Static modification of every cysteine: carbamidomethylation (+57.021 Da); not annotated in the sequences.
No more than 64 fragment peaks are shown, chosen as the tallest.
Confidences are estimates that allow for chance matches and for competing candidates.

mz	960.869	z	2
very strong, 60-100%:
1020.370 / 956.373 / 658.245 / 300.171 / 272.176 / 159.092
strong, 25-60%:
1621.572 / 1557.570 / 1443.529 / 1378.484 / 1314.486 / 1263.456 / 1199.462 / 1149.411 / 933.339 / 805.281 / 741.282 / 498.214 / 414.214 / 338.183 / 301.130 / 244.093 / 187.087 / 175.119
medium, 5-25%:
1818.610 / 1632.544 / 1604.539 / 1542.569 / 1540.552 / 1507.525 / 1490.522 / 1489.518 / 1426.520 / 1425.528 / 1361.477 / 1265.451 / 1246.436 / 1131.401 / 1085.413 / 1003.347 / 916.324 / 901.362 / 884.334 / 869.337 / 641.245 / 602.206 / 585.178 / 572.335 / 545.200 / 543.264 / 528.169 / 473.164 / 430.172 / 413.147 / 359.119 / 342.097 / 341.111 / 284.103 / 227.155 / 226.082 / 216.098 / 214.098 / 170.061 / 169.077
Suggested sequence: LWNEDNESQM[Oxidation]CCYR (near certain)
PTMs: oxidation on M10 | Explained intensity: 85%
Peak labels: W immonium (159.092); y1 (175.119); SQ internal (216.098); NE-H2O internal (226.082); NE internal (244.093); a2 (272.176); b2 (300.171); WN internal (301.130); y2 (338.183); NED-H2O internal (341.111); NED internal (359.119); b3 (414.214); WNE internal (430.172); NEDN internal (473.164); y3 (498.214); WNED internal (545.200); y4 (658.245); y5-CH4SO (741.282); y5 (805.281); y6-CH4SO (869.337); b7 (901.362); y6 (933.339); y7-CH4SO (956.373); y7-NH3 (1003.347); y7 (1020.370); y8-CH4SO (1085.413); y8-H2O (1131.401); y8 (1149.411); y9-CH4SO (1199.462); y9-NH3 (1246.436); y9 (1263.456); y10-CH4SO (1314.486); y10 (1378.484); y11-CH4SO (1443.529); y11-H2O (1489.518); y11-H2O iso1 (1490.522); y11 (1507.525); y12-CH4SO (1557.570); y12-NH3 (1604.539); y12 (1621.572)

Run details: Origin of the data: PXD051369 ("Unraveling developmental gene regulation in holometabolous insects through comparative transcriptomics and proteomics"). Organism of origin: Bombyx mori. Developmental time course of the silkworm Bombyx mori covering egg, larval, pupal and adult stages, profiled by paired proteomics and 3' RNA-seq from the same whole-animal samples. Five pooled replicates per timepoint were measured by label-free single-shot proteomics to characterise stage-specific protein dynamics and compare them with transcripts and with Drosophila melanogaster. The sample: material: whole animal; time: egg, freshly laid (white); stage: egg. Digestion protease: trypsin. Data were collected with HCD fragmentation on Orbitrap Exploris 480.